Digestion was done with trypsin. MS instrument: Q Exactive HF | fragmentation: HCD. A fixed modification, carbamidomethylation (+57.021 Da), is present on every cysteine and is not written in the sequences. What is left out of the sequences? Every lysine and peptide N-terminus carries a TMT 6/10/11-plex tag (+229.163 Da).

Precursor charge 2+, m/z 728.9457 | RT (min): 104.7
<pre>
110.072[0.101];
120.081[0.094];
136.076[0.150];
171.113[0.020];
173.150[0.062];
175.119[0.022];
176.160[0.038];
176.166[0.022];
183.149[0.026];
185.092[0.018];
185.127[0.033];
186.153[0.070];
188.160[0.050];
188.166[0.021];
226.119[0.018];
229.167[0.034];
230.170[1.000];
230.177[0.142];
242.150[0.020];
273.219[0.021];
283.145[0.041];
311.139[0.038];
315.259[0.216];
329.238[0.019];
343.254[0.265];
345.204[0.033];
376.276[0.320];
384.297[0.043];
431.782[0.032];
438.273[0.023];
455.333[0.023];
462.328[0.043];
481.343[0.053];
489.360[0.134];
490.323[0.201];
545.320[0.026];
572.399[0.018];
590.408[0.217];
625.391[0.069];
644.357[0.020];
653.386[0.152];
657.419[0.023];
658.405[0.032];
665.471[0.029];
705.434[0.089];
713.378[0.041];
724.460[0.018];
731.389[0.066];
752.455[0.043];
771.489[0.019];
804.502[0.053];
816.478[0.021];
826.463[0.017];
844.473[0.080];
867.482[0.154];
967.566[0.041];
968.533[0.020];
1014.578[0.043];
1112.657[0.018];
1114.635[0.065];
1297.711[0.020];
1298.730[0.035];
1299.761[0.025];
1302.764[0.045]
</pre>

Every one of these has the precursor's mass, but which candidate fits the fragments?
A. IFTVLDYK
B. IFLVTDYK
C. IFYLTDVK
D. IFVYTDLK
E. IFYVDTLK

Answer: E
Matching b and y ions: 5 for A, 5 for B, 7 for C, 9 for D and 13 for E.

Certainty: 99%
Peak identities:
ion	m/z
intact tag	230.170
y1	376.276
b1	343.254
y3	590.408
a1	315.259
b2	490.323
b5	867.482
b3	653.386
imm(Y)	136.076
y2	489.360
imm(F)	120.081
y4	705.434
a3	625.391
y7	1114.635
y5	804.502
a2	462.328
b4	752.455
y6	967.566
int FY-CO	283.145
int FY	311.139
b6	968.533
a4	724.460
y3-H2O	572.399